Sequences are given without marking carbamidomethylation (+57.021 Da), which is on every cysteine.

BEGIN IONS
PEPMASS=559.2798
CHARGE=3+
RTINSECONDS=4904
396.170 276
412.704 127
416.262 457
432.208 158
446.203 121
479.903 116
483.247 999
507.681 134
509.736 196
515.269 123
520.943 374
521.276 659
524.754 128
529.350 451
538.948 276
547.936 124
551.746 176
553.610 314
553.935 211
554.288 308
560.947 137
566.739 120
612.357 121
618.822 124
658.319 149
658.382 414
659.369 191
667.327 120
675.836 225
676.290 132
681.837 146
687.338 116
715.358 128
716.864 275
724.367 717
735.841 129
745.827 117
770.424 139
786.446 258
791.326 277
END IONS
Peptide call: DLPNALEVQELIQR plus a calcium ion in place of two protons (+37.947 Da), site not determined
Confidence: 90%
Observed mass: 1674.818 Da
Interpreted peaks:
416.262  y3 +IQR
529.350  y4 +L
658.382  y5 +E
786.446  y6 +Q
618.822  y10(2+)
675.836  y11(2+) +N
724.367  y12(2+) +P
483.247  y12(3+)
520.943  y13(3+) +L
791.326  b7
667.327  y11-NH3(2+)
715.358  y12-H2O(2+)
553.610  precursor-NH3(3+)
521.276  y13(3+) 13C

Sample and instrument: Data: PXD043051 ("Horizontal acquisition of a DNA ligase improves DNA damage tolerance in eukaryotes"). The sample analysed here came from Adineta vaga. Recorded for this sample: material: whole animal soluble protein extract. The peptides come from proteins digested with trypsin. For these measurements the instrument was timsTOF Pro.